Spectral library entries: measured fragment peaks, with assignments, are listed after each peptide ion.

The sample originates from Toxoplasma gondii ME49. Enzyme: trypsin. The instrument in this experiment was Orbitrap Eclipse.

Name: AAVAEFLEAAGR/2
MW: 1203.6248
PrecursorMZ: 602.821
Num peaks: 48
86.0961 40 imm L/I
110.0708 8
120.0806 14 imm F
129.1018 11
136.0750 6
143.0811 5 b2
143.1178 4
147.1124 6
171.1129 7
175.1190 6 y1
185.1648 73
185.1833 4
186.0635 5
187.1441 7
197.1280 11
199.1797 5
201.0877 5
213.1598 50
215.1386 8
239.2069 4
242.1503 19 b3
260.1963 5
298.1779 5
316.0521 4
318.1466 6
374.2145 9 y4
421.7350 4
503.2592 12 y5
520.3131 9
577.3383 21
587.3651 5
616.3417 26 y6
676.4047 7
677.4061 11
707.8811 9
749.4347 5
750.4352 11
763.4105 38 y7
777.4568 12
778.4568 19
861.4813 5
878.4984 31
879.4974 62
892.4555 33 y8
963.4910 55 y9
991.5798 18
992.5811 100
1062.5596 8 y10
Assignment confidence: very strong

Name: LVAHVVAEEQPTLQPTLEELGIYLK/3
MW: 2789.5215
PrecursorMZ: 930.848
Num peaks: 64
136.0759 5 imm Y
147.1128 7 y1
171.1123 12 internal-VA
175.1178 6
181.0970 21 internal-PT-H2O
181.4956 8
199.1073 17 internal-PT
215.1392 4 internal-TL
226.1177 8 internal-QP
242.1489 7 internal-LQ
258.1089 8 internal-EQ
284.1981 4 b3
294.1811 11
312.1948 8
396.2296 5
412.7604 5
421.2568 9 b4
422.2401 5
423.2597 7 y3
440.2532 17 internal-QPTL
441.2455 7
475.2635 7
508.2617 5
520.3240 25 b5
538.7932 5 b10(2+)
552.2624 5
553.2750 5
593.3661 10 y5
619.3923 26 b6
629.3295 5 b12-NH3(2+)
638.3608 15 y11(2+)
690.4261 14 b7
693.8932 5
706.4567 10 y6
740.3823 8
819.4717 22 b8
835.4857 9 y7
836.5042 7
853.4755 11
854.4678 5
858.4804 8
943.4914 5
948.5160 29 b9
964.5209 13
965.5433 20
1016.5333 5
1046.9456 6
1059.5963 7 y9-H2O
1076.5751 59 b10
1077.5828 67 y19-H2O(2+)
1117.5809 5
1179.6582 8
1257.6918 12
1275.7190 78 y11
1276.7231 100 y11 isotope
1386.7579 14 y12-NH3
1387.7578 18 b13
1389.7371 7
1403.7747 11 y12
1404.7761 12 y12 isotope
1515.8151 7 b14
1516.8420 14
1517.8257 12
1518.8524 7
Assignment confidence: very strong

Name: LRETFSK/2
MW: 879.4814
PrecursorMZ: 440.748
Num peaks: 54
77.4706 7
79.5103 8
84.0805 98 imm K-NH3
86.0960 44 imm L/I
101.0708 16
102.0550 13 imm E
109.0608 7
110.0705 15
120.0806 66 imm F
129.0659 9
129.1018 100 y1-H2O
130.0858 59 y1-NH3
136.0752 28
147.1127 73 y1
148.1511 7
173.0732 8
175.1185 27
199.1078 18
216.1344 17 y2-H2O
234.1450 43 y2
250.1640 8
253.1658 20 b2-NH3
270.1911 9 b2
270.6516 11
302.1496 8
302.6518 15
304.1627 24
310.1822 24
391.1937 10
399.2354 11 b3
431.7432 20 prec-H2O(2+)
456.2569 9
472.2855 13 a4
482.2710 14 b4-H2O
483.2567 9 b4-NH3
500.2825 60 b4
539.2934 16
566.2634 10
569.2876 8
575.3260 14
603.3246 33
611.3033 14 y5
619.3568 90 a5
647.3514 76 b5
652.2990 11
684.3250 11
706.3872 62 a6
716.3748 24 b6-H2O
734.3836 61 b6
750.3811 12 y6-NH3
751.4038 15
752.3899 25
781.3870 9
809.3435 16
Assignment confidence: very strong

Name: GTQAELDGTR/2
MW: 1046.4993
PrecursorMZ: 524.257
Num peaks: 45
84.0440 21 imm E-H2O
84.0804 24
86.0961 30 imm L/I
101.0705 45 imm Q
102.0552 9 imm E
110.0708 27
113.0703 14
129.1020 31
131.0809 10 a2
141.0657 29 b2-H2O
147.1129 11
157.0967 15
158.0926 8 y1-NH3
159.0775 8 b2
172.1058 8
173.1279 11
175.1187 39 y1
181.5200 15
205.0998 12
215.1386 13 internal-EL-CO
241.1296 11
243.1339 7 internal-EL
269.1246 23 b3-H2O
287.1356 15 b3
333.1882 60 y3
383.2391 8
436.2173 47 y8-H2O(2+)
448.2153 35 y4
515.2499 15 prec-H2O(2+)
518.2569 12
560.2916 8
561.2993 52 y5
621.3501 13
632.3324 15
633.2698 11
672.3344 8 y6-H2O
690.3414 60 y6
733.4009 8
761.3772 100 y7
762.3637 8
813.4197 10
815.4440 12
872.4090 19 y8-NH3
889.4354 24 y8
919.5064 19
Assignment confidence: very strong

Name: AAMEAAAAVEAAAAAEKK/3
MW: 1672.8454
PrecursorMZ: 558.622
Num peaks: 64
104.0525 35 imm M
110.0709 12
115.0862 31 a2
120.0806 16
129.1019 53 y1-H2O
136.0753 23
143.0813 29 b2
143.1176 29 internal-AV-CO
147.1127 18 y1
171.1131 14 internal-AV
173.0918 10 internal-EA-CO
175.1186 12
177.1024 11
199.1802 15
201.0874 11 internal-EA
205.0965 11
214.1182 29 internal-AAA
226.1180 15
229.0984 10
233.0946 16 internal-ME-CO
240.1366 10
261.0910 32 internal-ME
272.1253 16 internal-EAA
275.2091 15 y2
285.1566 14 internal-AAAA
325.1511 16
332.1261 23 internal-AME
343.1617 17 internal-EAAA
396.1877 14
403.1623 14 b4
414.1986 22
419.2063 12
475.2866 13 y4
494.2749 10 y10(2+)
529.8021 11 y11(2+)
545.2416 13 b6
545.3328 12
546.3166 25 y5
565.3193 16 y12(2+)
584.3017 12
600.8293 15 y13(2+)
616.2834 10 b7
617.3554 42 y6
636.3527 35 y14(2+)
671.3992 11
671.9034 24
687.3519 18
688.3995 40 y7
700.8760 20 y15(2+)
728.4387 13
730.4033 14
752.3807 35
759.4359 59 y8
844.4705 11
870.4725 10 y9-H2O
888.4804 100 y9
889.4644 28
933.5437 11
944.4561 10
987.5452 65 y10
1058.5830 49 y11
1129.6254 33 y12
1200.6449 12 y13
1432.4213 10
Assignment confidence: very strong

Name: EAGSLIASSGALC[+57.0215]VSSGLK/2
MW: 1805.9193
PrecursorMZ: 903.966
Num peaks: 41
110.0709 4
136.0763 6
155.0813 5
169.1337 6
183.0769 7 b2-H2O
200.1025 16
290.3216 7
309.1200 23
311.1747 7
327.1292 20 b4-H2O
345.1402 11 b4
412.2201 8
422.2048 15
430.2259 10
440.2170 26 b5-H2O
458.2251 20 b5
491.2850 18 y5
553.3038 7 b6-H2O
590.3494 9 y6
716.4051 8
750.3859 12 y7
863.4563 10 y8
864.4739 9
886.4913 11
934.5018 8 y9
991.5296 19 y10
992.5260 21 y10 isotope
1078.5602 16 y11
1079.5521 24
1084.5968 24
1085.6143 15
1165.5923 32 y12
1166.5884 58
1224.5850 8
1231.4731 9
1236.6265 56 y13
1237.6292 100
1349.7178 9 y14
1350.7181 50
1463.8048 13
1626.7109 10
Assignment confidence: very strong